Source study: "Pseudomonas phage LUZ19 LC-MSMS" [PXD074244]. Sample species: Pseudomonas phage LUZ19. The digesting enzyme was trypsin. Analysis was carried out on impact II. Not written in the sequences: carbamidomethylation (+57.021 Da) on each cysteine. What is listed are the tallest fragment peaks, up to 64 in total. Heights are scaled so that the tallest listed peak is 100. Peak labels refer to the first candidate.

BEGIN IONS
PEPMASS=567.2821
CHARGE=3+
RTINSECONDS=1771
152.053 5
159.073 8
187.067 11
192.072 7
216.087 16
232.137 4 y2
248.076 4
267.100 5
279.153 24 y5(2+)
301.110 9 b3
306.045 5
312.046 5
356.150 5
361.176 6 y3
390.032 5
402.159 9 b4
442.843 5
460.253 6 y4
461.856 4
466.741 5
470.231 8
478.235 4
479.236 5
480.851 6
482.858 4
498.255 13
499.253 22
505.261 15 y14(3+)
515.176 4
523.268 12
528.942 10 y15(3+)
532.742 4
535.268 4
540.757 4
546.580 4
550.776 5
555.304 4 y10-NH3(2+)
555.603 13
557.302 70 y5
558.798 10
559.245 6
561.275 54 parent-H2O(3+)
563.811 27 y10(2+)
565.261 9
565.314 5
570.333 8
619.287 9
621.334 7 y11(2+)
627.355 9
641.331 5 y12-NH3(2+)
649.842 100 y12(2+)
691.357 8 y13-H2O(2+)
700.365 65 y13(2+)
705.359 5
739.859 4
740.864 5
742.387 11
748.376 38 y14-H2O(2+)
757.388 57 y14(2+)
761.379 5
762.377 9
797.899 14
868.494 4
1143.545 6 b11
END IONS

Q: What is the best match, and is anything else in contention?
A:
* DANTGDDRIGKPVEGR - 99%